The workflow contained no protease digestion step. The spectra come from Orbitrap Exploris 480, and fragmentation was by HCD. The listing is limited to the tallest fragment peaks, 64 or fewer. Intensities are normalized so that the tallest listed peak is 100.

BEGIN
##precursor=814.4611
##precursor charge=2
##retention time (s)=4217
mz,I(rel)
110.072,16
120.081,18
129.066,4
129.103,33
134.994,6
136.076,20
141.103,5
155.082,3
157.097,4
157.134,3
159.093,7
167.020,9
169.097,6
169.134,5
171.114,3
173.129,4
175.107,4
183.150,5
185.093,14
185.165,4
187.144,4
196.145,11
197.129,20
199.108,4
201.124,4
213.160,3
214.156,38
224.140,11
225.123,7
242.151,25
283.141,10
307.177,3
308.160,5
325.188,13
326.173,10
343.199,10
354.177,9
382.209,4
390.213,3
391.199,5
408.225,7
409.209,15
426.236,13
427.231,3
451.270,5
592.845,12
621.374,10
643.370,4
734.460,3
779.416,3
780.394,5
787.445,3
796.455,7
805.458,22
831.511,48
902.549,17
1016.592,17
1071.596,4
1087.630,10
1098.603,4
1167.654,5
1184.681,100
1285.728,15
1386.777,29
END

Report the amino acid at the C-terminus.
It is leucine or isoleucine (L/I).

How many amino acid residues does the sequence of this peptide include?
15 amino acid residues.

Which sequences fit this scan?
1. QLTTPANAPIGLYRL	high

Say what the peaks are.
{"136.076": "immonium Y", "141.103": "internal-PA-CO", "169.097": "internal-PA", "171.114": "internal-IG", "199.108": "internal-TP", "214.156": "a2", "224.140": "b2-H2O", "225.123": "b2-NH3", "242.151": "b2", "283.141": "internal-PAN", "325.188": "b3-H2O", "326.173": "b3-NH3", "343.199": "b3", "354.177": "internal-PANA", "426.236": "b4-H2O", "451.270": "y3", "592.845": "y11++", "621.374": "y5", "643.370": "y12++", "734.460": "y6", "780.394": "b8-NH3", "805.458": "parent-H2O++", "831.511": "y7", "902.549": "y8", "1016.592": "y9", "1087.630": "y10", "1167.654": "y11-NH3", "1184.681": "y11", "1285.728": "y12", "1386.777": "y13"}

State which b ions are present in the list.
b2 and b3.

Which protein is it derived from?
Protein-glutamine gamma-glutamyltransferase 2 (TGM2, P21980, Homo sapiens), residues 103 to 117.

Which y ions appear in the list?
y3, y5, y6, y7, y8, y9, y10, y11, y12 and y13.

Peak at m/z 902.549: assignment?
Identity of m/z 902.549: y8 - the last 8 residues (APIGLYRL), charge 1+.